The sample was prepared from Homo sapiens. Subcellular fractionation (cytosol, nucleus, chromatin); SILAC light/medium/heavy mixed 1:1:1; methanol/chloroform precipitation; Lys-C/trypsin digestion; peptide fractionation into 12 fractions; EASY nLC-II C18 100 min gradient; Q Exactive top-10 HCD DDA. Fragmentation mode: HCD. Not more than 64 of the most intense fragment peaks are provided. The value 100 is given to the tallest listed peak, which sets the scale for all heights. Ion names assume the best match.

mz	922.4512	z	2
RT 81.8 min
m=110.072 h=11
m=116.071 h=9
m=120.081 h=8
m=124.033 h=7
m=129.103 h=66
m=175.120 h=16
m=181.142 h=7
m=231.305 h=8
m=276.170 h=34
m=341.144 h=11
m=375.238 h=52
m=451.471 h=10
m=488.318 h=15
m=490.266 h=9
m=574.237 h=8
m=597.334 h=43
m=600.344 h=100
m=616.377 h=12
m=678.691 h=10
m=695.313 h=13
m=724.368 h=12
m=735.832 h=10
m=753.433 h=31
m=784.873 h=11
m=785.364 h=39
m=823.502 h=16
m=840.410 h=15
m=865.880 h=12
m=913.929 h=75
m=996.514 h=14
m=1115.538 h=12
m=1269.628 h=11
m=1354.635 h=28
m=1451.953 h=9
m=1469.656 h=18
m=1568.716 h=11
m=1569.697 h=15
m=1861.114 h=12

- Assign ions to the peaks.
  913.93 p-NH3 2+, 375.24 b3, 276.17 b2, 753.43 y6, 1354.64 y11, 1469.66 b12, 175.12 y1, 488.32 y4, 840.41 y14-NH3 2+, 996.51 y8, 616.38 y5, 1568.72 y13, 110.07 immonium H, 784.87 y13 2+, 490.27 b4, 120.08 immonium F

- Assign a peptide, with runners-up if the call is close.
  FKVDNDENEHQLSLR - firm

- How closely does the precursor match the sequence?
  The expected m/z is 922.4503, making the error +1.0 ppm.

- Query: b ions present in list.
  b2, b3, b4 and b12.

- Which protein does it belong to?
  Nucleophosmin (NPM1, P06748), residues 31 to 45.